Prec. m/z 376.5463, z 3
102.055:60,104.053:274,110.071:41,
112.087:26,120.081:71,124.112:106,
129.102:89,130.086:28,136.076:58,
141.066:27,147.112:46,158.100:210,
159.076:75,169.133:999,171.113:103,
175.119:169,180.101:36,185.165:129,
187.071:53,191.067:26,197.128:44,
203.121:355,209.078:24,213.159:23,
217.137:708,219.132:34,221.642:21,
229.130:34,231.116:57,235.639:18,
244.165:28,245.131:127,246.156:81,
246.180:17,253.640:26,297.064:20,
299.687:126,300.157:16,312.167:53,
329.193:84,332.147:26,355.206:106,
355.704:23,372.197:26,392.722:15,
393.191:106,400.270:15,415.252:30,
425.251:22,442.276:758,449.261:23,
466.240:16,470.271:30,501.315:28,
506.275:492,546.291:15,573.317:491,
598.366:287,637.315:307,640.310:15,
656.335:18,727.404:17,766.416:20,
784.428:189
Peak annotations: 102.055 (imm(E)) | 104.053 (imm(M)) | 112.087 (imm(R-NH3)) | 129.102 (y1-H2O+) | 130.086 (y1-NH3+) | 147.112 (y1+) | 203.121 (a2+) | 231.116 (b2+) | 244.165 (y2+) | 299.687 (y5++) | 300.157 (internal IGE) | 355.206 (y6-H2O++) | 392.722 (y7++) | 400.270 (y3+) | 449.261 (y8++) | 501.315 (y4+) | 598.366 (y5+) | 727.404 (y6+) | 766.416 (y7-H2O+) | 784.428 (y7+)
Candidate: MVIGEPTRPK
Conf.: near certain
Modified residues: none
Formula: C49H86N14O14S
Theoretical neutral mass: 1126.6169 Da
Intensity explained: 24%
Backbone bonds with an ion: 8 of 9
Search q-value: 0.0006

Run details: organism=Salmo salar. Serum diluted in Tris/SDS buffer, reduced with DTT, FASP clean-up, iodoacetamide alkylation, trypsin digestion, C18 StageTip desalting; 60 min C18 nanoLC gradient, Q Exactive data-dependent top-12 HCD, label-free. Conditions of this sample: material: blood serum. Enzyme used for proteolysis: trypsin. Fragment spectra were generated by HCD and measured on Q Exactive.